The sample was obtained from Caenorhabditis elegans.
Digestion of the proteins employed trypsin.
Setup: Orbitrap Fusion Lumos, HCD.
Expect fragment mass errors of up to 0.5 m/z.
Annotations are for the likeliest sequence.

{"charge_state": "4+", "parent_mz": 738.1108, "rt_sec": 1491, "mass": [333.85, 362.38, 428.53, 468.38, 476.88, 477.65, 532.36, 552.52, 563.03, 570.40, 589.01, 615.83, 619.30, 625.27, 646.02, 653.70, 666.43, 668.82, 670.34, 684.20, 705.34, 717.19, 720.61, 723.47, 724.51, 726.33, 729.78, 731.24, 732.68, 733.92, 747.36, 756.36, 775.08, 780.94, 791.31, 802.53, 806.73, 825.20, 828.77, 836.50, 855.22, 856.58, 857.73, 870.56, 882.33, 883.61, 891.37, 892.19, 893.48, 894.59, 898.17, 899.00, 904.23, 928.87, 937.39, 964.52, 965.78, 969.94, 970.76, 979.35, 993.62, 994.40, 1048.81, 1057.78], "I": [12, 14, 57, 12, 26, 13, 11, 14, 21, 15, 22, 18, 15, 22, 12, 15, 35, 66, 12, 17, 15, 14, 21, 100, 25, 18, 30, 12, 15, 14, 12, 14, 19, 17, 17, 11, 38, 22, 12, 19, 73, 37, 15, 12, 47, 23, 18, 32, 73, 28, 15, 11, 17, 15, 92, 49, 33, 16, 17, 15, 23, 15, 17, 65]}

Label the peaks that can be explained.
y7 = 723.47 | b16++ = 937.39 | b7 = 855.22 | y9 = 893.48 | b19++ = 1057.78 | b7++ = 428.53 | y10 = 964.52 | b14++ = 806.73 | y6 = 666.43 | y9 iso1 = 894.59 | b8++ = 476.88 | y7 iso1 = 724.51 | b17++ = 993.62 | y8 = 836.50 | b6 = 726.33 | b4 = 570.40 | y7-H2O or b19+++ = 705.34 | y7++ = 362.38 | y6++ = 333.85 | y4 = 468.38

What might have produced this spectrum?
HREFVGEPMGDKEVTC(+57.02)IAGIGPTYGTK (secure, 99%)

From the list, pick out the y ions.
y4, y6, y7, y8, y9 and y10.